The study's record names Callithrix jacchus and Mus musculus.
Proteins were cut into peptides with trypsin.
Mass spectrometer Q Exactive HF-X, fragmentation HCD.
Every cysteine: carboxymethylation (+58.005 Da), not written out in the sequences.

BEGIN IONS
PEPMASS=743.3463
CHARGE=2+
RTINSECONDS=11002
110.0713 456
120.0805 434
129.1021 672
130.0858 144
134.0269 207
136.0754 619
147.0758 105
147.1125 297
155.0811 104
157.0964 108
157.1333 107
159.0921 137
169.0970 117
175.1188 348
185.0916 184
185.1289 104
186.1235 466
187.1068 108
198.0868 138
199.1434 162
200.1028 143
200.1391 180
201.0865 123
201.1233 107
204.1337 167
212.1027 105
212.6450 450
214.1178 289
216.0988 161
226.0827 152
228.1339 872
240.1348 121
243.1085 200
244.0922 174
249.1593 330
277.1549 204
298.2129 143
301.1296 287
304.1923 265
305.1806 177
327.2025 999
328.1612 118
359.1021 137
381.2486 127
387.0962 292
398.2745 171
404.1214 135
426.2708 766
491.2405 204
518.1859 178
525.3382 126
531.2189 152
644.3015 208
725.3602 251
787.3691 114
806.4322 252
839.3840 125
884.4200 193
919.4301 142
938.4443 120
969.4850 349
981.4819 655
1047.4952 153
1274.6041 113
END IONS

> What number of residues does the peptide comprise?
Peptide length = 13 residues.

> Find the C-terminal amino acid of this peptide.
K, that is, lysine.

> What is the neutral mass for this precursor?
In daltons, 1484.678, from (m/z − 1.00728) × 2.

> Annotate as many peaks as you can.
129.1021 = y1-H2O, 130.0858 = y1-NH3, 136.0754 = immonium Y, 147.1125 = y1, 186.1235 = y2-H2O, 187.1068 = y2-NH3, 204.1337 = y2, 226.0827 = b2-NH3, 243.1085 = b2, 305.1806 = y3, 387.0962 = b3-NH3, 404.1214 = b3, 969.4850 = y9

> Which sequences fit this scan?
#1 QNCIYSTEALTGK (confidence 0.99)

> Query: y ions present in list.
y1, y2, y3 and y9.

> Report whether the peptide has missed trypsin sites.
No site was missed.